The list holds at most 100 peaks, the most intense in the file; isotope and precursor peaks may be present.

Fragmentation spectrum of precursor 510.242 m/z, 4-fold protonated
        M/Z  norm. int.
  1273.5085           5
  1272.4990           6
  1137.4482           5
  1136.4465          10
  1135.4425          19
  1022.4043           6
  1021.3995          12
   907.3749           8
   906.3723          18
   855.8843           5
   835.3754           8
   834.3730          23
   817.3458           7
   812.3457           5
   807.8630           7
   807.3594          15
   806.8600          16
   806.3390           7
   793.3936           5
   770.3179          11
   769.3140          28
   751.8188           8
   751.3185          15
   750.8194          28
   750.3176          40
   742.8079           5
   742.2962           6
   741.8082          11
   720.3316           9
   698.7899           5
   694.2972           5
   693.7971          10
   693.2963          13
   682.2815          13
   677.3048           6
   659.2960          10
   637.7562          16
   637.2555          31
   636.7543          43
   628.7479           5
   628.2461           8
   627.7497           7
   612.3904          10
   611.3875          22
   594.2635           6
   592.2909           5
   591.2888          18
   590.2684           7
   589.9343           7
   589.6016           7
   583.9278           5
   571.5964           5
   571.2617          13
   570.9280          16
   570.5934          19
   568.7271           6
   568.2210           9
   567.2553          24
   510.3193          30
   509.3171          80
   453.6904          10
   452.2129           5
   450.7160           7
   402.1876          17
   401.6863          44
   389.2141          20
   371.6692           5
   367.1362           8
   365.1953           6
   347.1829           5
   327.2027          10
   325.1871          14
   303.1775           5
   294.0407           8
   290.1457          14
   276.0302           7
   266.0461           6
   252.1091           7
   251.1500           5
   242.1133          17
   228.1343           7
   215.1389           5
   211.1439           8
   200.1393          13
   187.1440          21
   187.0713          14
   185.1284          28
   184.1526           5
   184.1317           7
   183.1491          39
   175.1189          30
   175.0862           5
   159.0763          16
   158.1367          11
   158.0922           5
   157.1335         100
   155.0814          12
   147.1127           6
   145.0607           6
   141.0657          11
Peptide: ALSGPINIHNDHSDTM(diox)GAR - probable
Mods: dioxidation on M16; Elemental formula: C82H132N28O31S; Monoisotopic mass: 2036.9334 Da; Intensity explained: 63%; Backbone bonds with an ion: 15 of 18; Species: Acetivibrio thermocellus; Residues whose order the peaks leave open: A1-L2, T15-M16, G17-A18
Matched peaks: y1 = 175.1189, y3 = 303.1775, y5 = 567.2553, y6 = 682.2815, y7 = 769.3140, y8 = 906.3723, y8++ = 453.6904, y9 = 1021.3995, y10 = 1135.4425, y10++ = 568.2210, y11 = 1272.4990, y11++ = 636.7543, y12++ = 693.2963, y13++ = 750.3176, y14++ = 806.8600, y15+++ = 570.5934, y16+++ = 589.6016, b2 = 185.1284, y1-NH3 = 158.0922, y11-H2O++ = 627.7497, y11-NH3++ = 628.2461, y13-NH3++ = 741.8082, a2 = 157.1335, internal-SG = 145.0607, internal-GP = 155.0814, internal-PI-CO = 183.1491, internal-IN-CO = 200.1393, internal-PI = 211.1439, internal-IN = 228.1343, internal-SGP = 242.1133, internal-IH = 251.1500, internal-HN = 252.1091, internal-PIN = 325.1871, internal-NIH = 365.1953, internal-HND = 367.1362, a2 isotope = 158.1367, internal-PI-CO isotope = 184.1526, y10++ isotope = 568.7271, y15+++ isotope = 570.9280, y15+++ 2nd isotope = 571.2617, y15+++ 3rd isotope = 571.5964, y16+++ isotope = 589.9343, y16+++ 2nd isotope = 590.2684, y11-NH3++ isotope = 628.7479, y11++ isotope = 637.2555, y11++ 2nd isotope = 637.7562, y12++ isotope = 693.7971, y12++ 2nd isotope = 694.2972, y13++ isotope = 750.8194, y13++ 2nd isotope = 751.3185, y13++ 3rd isotope = 751.8188, y7 isotope = 770.3179, y14++ isotope = 807.3594, y14++ 2nd isotope = 807.8630, y8 isotope = 907.3749, y9 isotope = 1022.4043, y10 isotope = 1136.4465, y10 2nd isotope = 1137.4482, y11 isotope = 1273.5085

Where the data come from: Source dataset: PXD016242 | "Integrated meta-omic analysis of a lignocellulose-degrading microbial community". Recorded for this sample: organism: SEM1b microbial consortium (Ruminiclostridium thermocellum, Coprothermobacter proteolyticus, Methanothermobacter thermautotrophicus and others); material: cells from culture; medium: spruce cellulose medium; time: 23 h. Digestion enzyme: trypsin. The peptide ions were fragmented by HCD; the mass spectrometer was Q Exactive.